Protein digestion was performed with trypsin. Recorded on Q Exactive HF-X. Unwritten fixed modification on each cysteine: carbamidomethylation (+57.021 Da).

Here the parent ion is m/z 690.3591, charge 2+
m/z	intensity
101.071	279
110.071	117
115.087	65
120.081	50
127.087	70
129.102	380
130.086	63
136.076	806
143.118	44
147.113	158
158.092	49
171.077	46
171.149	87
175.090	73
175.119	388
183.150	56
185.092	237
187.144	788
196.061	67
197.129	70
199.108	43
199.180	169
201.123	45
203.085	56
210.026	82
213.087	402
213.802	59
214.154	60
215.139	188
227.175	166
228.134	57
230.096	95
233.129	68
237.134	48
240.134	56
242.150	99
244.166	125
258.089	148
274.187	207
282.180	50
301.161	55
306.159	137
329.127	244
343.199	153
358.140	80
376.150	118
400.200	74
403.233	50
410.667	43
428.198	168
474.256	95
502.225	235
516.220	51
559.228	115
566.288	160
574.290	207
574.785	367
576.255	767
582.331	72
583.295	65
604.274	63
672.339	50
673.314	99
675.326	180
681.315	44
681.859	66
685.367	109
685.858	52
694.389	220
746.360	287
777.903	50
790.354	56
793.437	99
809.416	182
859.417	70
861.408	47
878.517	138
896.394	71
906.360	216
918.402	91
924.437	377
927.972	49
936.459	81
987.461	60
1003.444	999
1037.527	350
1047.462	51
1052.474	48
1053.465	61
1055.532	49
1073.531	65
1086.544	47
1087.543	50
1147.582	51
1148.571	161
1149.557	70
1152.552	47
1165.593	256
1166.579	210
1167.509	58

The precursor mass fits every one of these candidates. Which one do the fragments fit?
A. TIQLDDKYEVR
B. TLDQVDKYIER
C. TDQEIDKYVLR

Candidate A.

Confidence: 99%
Ions assigned:
- 136.076: immonium Y
- 187.144: a2
- 175.119: y1
- 924.437: y7
- 574.785: y9-NH3++
- 1037.527: y8
- 101.071: immonium Q
- 1165.593: y9
- 694.389: y5
- 574.290: y9-H2O++
- 274.187: y2
- 215.139: b2
- 809.416: y6
- 1148.571: y9-NH3
- 566.288: y4
- 343.199: b3
- 197.129: b2-H2O
- 681.859: p-NH3++
- 583.295: y9++
- 1147.582: y9-H2O
- 403.233: y3
- 158.092: y1-NH3